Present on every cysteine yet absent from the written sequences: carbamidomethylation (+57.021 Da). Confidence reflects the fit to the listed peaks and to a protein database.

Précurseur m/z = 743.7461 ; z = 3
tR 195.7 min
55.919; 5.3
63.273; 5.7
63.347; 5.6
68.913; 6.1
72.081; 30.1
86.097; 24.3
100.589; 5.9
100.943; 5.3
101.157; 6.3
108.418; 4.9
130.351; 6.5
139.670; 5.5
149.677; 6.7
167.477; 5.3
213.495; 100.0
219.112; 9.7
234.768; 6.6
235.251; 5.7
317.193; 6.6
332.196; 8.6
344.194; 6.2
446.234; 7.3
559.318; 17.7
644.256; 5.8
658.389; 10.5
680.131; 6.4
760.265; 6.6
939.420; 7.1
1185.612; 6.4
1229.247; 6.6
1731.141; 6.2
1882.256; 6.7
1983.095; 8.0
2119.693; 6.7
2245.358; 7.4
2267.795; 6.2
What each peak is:
317.19 y3
446.23 y4
559.32 y5
658.39 y6
219.11 b2
332.20 b3
72.08 imm V
86.10 imm L/I
Peptide: FAIPAINVTSSSVVNAVLEAAR
Reliability: 0.90
Calculated monoisotopic mass: 2228.2165 Da | Precursor mass error: -0.0 ppm | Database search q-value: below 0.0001 | Organism: Cryptococcus neoformans | Residues the ladder does not order: F1-A2, P4-A16, A20-R22

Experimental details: The origin of the sample is Cryptococcus neoformans VNI. Cells were broken by bead beating in lysis buffer and the cytoplasmic extract was cleaned on a concentrator gel. Proteins were reduced, alkylated and digested in-gel with trypsin. Label-free nanoLC-MS/MS was run on an EASY-nLC1000 with a Q Exactive HF. Sample conditions: strain: clinical isolate 2807 (VNI); material: cytoplasmic protein extract of yeast cells; medium: minimal medium. Digestion enzyme: trypsin. Spectra from Q Exactive HF.